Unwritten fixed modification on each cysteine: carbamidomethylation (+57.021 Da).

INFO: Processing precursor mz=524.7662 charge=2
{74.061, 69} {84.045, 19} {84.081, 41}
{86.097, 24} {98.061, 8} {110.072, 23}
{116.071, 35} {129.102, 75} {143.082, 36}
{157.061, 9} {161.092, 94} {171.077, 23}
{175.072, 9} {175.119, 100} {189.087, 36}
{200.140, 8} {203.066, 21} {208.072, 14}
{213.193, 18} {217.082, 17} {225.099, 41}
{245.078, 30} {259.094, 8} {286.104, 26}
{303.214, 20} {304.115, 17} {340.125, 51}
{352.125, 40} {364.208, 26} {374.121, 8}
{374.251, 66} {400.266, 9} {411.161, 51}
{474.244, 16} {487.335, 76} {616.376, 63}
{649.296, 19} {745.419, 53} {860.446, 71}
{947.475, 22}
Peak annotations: y1+ +R at 175.119; y2+ +K at 303.214; y3+ +A at 374.251; y4+ +I at 487.335; y5+ +E at 616.376; y6+ +E at 745.419; y7+ +D at 860.446; y8+ +S at 947.475; y8++ at 474.244; b2+ +TS at 189.087; b3+ +D at 304.115; y6-H2O++ at 364.208; b2-H2O+ at 171.077; b3-H2O+ at 286.104; a1+ at 74.061; a2+ at 161.092; internal-SD-CO at 175.072; internal-AK at 200.140; internal-SD at 203.066; internal-DE-CO at 217.082; internal-DE at 245.078; internal-EE at 259.094; internal-DEE at 374.121; Imm-E-H2O at 84.045; Imm-K-NH3 at 84.081; Imm-L/I at 86.097
Possible identities:
1. TSDEEIAKR	99%
Molecular formula: C42H73N13O18
Calculated monoisotopic mass: 1047.5197 Da
Mass error: -1.7 ppm
Peptide ends: one end was not made by the enzyme
Order not shown by the fragments: none

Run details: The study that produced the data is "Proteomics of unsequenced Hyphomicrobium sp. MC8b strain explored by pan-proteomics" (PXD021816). Taxon: Hyphomicrobium sp. MC8b. Recorded for this sample: strain: MC8b; material: cells; medium: mineral minimal medium; time: exponential phase; genome: PRJEB40967. Digestion was done with trypsin. Instrument | Q Exactive HF.